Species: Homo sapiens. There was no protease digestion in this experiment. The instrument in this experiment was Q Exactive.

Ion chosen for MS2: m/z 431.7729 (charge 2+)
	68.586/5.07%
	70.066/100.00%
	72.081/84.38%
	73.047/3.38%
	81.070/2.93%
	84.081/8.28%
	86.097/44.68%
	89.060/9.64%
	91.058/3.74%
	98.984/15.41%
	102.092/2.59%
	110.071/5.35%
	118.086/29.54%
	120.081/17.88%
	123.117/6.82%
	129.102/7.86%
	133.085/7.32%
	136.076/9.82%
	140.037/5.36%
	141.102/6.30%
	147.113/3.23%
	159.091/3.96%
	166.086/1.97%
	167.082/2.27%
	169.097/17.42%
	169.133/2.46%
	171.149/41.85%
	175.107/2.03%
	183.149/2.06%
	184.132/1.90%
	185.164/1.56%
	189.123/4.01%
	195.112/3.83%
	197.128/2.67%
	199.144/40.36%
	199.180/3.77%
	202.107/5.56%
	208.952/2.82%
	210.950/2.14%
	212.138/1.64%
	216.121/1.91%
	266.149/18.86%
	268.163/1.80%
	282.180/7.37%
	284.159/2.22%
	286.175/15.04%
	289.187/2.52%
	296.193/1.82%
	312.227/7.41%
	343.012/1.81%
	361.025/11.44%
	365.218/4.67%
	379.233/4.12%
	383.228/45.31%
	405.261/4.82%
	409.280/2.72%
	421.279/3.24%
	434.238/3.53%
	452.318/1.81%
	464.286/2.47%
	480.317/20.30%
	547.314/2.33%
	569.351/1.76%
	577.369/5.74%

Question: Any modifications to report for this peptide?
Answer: No modifications to list.

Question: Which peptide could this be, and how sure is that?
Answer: VVLPAPPAV - secure

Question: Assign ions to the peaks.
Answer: 70.066: immonium P, 72.081: immonium V, 86.097: immonium L/I, 118.086: y1, 141.102: internal PA-CO, 169.097: internal PA, 171.149: a2, 189.123: y2, 195.112: internal PP, 199.144: b2, 266.149: internal PAP, 268.163: y3-H2O, 282.180: internal LPA, 286.175: y3, 312.227: b3, 365.218: y4-H2O, 379.233: internal LPAP, 383.228: y4, 409.280: b4, 434.238: internal PAPPA, 480.317: b5, 577.369: b6

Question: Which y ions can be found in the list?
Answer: y1, y2, y3 and y4.

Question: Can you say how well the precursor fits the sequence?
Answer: Theoretical m/z 431.7735; mass error -1.3 ppm.

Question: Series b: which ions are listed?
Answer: b2, b3, b4, b5 and b6.